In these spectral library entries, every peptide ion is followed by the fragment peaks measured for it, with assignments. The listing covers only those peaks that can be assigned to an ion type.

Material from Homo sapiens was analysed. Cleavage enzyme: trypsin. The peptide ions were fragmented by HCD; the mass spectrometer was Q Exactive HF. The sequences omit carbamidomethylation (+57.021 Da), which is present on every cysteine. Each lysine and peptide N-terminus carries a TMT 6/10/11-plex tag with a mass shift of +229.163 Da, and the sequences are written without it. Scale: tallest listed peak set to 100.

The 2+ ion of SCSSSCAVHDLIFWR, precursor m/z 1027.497
• 110.072 — 62 (immonium H)
• 112.087 — 8 (immonium R-NH3)
• 120.081 — 11 (immonium F)
• 133.043 — 6 (immonium C(cam))
• 158.092 — 15 (y1-NH3)
• 159.092 — 15 (immonium W)
• 175.119 — 57 (y1)
• 227.175 — 7 (internal LI)
• 229.119 — 4 (internal DL)
• 230.170 — 83 (cleaved tag)
• 237.135 — 6 (internal VH)
• 253.093 — 52 (internal HD)
• 289.207 — 18 (a1)
• 306.160 — 9 (internal FW-CO)
• 317.202 — 27 (b1)
• 334.155 — 11 (internal FW)
• 342.202 — 4 (internal DLI)
• 344.172 — 20 (y2-NH3)
• 352.161 — 15 (internal VHD)
• 361.198 — 18 (y2)
• 366.177 — 20 (internal HDL)
• 374.245 — 4 (internal LIF)
• 449.238 — 20 (a2)
• 477.233 — 16 (b2)
• 479.262 — 10 (internal HDLI)
• 491.240 — 14 (y3-NH3)
• 508.267 — 16 (y3)
• 536.271 — 12 (a3)
• 564.266 — 17 (b3)
• 603.266 — 16 (b9^2)
• 621.351 — 8 (y4)
• 623.302 — 15 (a4)
• 633.288 — 5 (b4-H2O)
• 651.297 — 16 (b4)
• 651.774 — 7 (b10-H2O^2)
• 660.779 — 99 (b10^2)
• 710.335 — 10 (a5)
• 717.322 — 12 (b11^2)
• 720.319 — 6 (b5-H2O)
• 734.434 — 100 (y5)
• 738.329 — 14 (b5)
• 832.437 — 5 (y6-NH3)
• 849.463 — 12 (y6)
• 870.365 — 28 (a6)
• 880.352 — 7 (b6-H2O)
• 898.359 — 41 (b6)
• 941.403 — 18 (a7)
• 969.397 — 70 (b7)
• 986.520 — 22 (y7)
• 1040.470 — 14 (a8)
• 1050.454 — 5 (b8-H2O)
• 1068.465 — 59 (b8)
• 1085.591 — 6 (y8)
• 1156.629 — 7 (y9)
• 1320.551 — 18 (b10)
• 1403.692 — 7 (y11)
• 1490.727 — 5 (y12)
• 1577.753 — 5 (y13)
• 1578.757 — 6 (y13 13C)
Conf.: high

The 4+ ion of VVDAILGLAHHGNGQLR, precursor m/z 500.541
• 110.072 — 47 (immonium H)
• 112.087 — 1 (immonium R-NH3)
• 143.118 — 8 (internal LG-CO)
• 158.092 — 3 (y1-NH3)
• 171.113 — 6 (internal LG)
• 175.119 — 10 (y1)
• 181.108 — 7 (internal AH-CO)
• 186.087 — 1 (internal GQ)
• 195.088 — 4 (internal HG)
• 209.103 — 8 (internal AH)
• 229.093 — 1 (internal GNG)
• 230.170 — 16 (cleaved tag)
• 242.150 — 1 (internal QL)
• 247.130 — 2 (internal HH-CO)
• 271.176 — 2 (y2-NH3)
• 275.125 — 6 (internal HH)
• 284.197 — 3 (internal ILG)
• 288.203 — 2 (y2)
• 301.243 — 8 (a1)
• 322.187 — 2 (internal LAH)
• 329.238 — 14 (b1)
• 346.162 — 1 (internal AHH)
• 357.152 — 1 (internal GNGQ)
• 366.152 — 1 (internal HGNG)
• 379.209 — 5 (internal GLAH)
• 391.207 — 13 (y7^2)
• 428.307 — 9 (b2)
• 459.736 — 7 (y8^2)
• 473.283 — 3 (y4)
• 495.255 — 2 (y9^2)
• 543.334 — 100 (b3)
• 570.299 — 2 (y5-NH3)
• 580.308 — 7 (y11^2)
• 586.376 — 6 (a4)
• 587.326 — 5 (y5)
• 614.371 — 64 (b4)
• 627.321 — 3 (y6-NH3)
• 636.849 — 3 (y12^2)
• 644.347 — 46 (y6)
• 699.460 — 5 (a5)
• 727.455 — 16 (b5)
• 764.379 — 5 (y7-NH3)
• 781.406 — 47 (y7)
• 901.440 — 1 (y8-NH3)
• 918.465 — 9 (y8)
• 989.502 — 3 (y9)
Conf.: high

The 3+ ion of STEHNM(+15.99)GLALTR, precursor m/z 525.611
• 110.072 — 96 (immonium H)
• 112.087 — 8 (immonium R-NH3)
• 158.093 — 10 (y1-NH3)
• 175.119 — 27 (y1)
• 230.171 — 100 (cleaved tag)
• 259.140 — 9 (y2-NH3)
• 276.167 — 5 (y2)
• 287.191 — 7 (y5^2)
• 317.202 — 8 (b1)
• 342.680 — 20 (b4^2)
• 389.251 — 6 (y3)
• 399.701 — 8 (b5^2)
• 400.240 — 5 (b2-H2O)
• 418.250 — 11 (b2)
• 460.288 — 18 (y4)
• 501.729 — 5 (b7^2)
• 519.298 — 18 (a3)
• 547.293 — 53 (b3)
• 630.394 — 18 (y6)
• 656.356 — 4 (a4)
• 684.353 — 7 (b4)
• 713.431 — 12 (y7-CH4SO)
• 827.474 — 12 (y8-CH4SO)
Conf.: high

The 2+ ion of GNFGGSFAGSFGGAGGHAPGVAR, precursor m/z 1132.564
• 110.072 — 63 (immonium H)
• 112.087 — 8 (immonium R-NH3)
• 120.081 — 20 (immonium F)
• 155.082 — 23 (internal PG)
• 158.092 — 6 (y1-NH3)
• 167.093 — 7 (internal GH-CO)
• 175.119 — 55 (y1)
• 195.088 — 7 (internal GH)
• 209.104 — 10 (internal HA)
• 229.130 — 14 (y2-NH3)
• 230.170 — 93 (cleaved tag)
• 246.156 — 12 (y2)
• 252.109 — 11 (internal GGH)
• 254.150 — 30 (internal PGV)
• 259.197 — 14 (a1)
• 287.192 — 51 (b1)
• 325.187 — 26 (internal APGV)
• 345.225 — 8 (y3)
• 373.240 — 44 (a2)
• 401.235 — 70 (b2)
• 482.272 — 34 (y5-NH3)
• 499.299 — 100 (y5)
• 520.308 — 80 (a3)
• 548.303 — 35 (b3)
• 553.310 — 12 (y6-NH3)
• 570.336 — 35 (y6)
• 605.324 — 36 (b4)
• 634.352 — 10 (a5)
• 662.346 — 31 (b5)
• 707.394 — 16 (y7)
• 721.384 — 40 (a6)
• 731.369 — 8 (b6-H2O)
• 749.378 — 54 (b6)
• 764.416 — 12 (y8)
• 821.438 — 22 (y9)
• 847.898 — 16 (b17^2)
• 868.452 — 43 (a7)
• 878.434 — 8 (b7-H2O)
• 892.474 — 11 (y10)
• 896.446 — 49 (b7)
• 939.489 — 12 (a8)
• 949.496 — 14 (y11)
• 967.482 — 28 (b8)
• 1006.519 — 31 (y12)
• 1024.507 — 21 (b9)
• 1083.543 — 12 (a10)
• 1093.525 — 8 (b10-H2O)
• 1111.537 — 22 (b10)
• 1153.588 — 17 (y13)
• 1230.612 — 14 (a11)
• 1240.618 — 17 (y14)
• 1258.604 — 9 (b11)
• 1297.641 — 36 (y15)
• 1315.632 — 10 (b12)
• 1368.678 — 27 (y16)
• 1372.653 — 16 (b13)
• 1443.684 — 16 (b14)
• 1500.706 — 17 (b15)
• 1515.745 — 10 (y17)
• 1557.728 — 29 (b16)
• 1602.780 — 9 (y18)
• 1659.797 — 16 (y19)
• 1694.790 — 11 (b17)
• 1716.827 — 19 (y20)
• 1863.887 — 10 (y21)
Conf.: high